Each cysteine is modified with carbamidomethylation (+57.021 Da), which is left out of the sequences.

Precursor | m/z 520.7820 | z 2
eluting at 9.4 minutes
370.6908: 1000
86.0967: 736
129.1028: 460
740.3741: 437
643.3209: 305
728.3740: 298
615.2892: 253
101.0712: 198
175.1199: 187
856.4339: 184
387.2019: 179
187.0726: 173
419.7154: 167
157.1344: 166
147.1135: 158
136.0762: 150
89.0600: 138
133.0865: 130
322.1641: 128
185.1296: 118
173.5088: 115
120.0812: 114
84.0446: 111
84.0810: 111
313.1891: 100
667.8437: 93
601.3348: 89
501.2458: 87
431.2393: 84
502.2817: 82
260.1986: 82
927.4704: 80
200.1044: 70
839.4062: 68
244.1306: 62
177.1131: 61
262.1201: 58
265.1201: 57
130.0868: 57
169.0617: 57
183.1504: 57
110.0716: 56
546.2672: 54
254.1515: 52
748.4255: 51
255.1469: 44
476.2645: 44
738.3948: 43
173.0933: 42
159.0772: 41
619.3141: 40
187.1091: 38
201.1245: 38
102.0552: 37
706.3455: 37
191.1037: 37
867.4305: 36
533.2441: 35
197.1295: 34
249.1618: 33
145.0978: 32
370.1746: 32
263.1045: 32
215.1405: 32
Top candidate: LAQLNNPDR (99%)
Elemental formula: C43H73N15O15
Mass error: +8.1 ppm
Intensity explained: 36%
Backbone bonds with an ion: 7 of 8
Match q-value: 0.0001
Source protein: Anthranilate synthase component 1 (TRP2, P00899)
Residues: 49-57
Protein's organism: Saccharomyces cerevisiae
Neutral mass: 1039.549 Da
Fragment matches: imm. Q-NH3 (84.0446), imm. L/I (86.0967), imm. Q (101.0712), a2 (157.1344), y1 (175.1199), b2 (185.1296), b3 (313.1891), y3-NH3 (370.1746), y3 (387.2019), y7-H2O++ (419.7154), y4 (501.2458), y5 (615.2892), y6 (728.3740), y7-NH3 (839.4062), y7 (856.4339), y8 (927.4704)

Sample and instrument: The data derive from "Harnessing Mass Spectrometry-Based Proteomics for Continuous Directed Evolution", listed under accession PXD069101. The origin of the sample is Saccharomyces cerevisiae. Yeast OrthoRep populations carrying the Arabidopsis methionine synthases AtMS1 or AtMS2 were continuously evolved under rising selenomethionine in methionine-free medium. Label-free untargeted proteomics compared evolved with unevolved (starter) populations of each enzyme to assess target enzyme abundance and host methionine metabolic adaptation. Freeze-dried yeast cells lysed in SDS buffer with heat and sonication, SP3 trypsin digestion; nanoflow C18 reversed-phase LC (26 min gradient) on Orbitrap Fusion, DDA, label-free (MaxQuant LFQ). Recorded for this sample: method: nano C18 LC, Orbitrap Fusion DDA, label-free. The protein sample was treated with trypsin for digestion. Fragmentation type: HCD.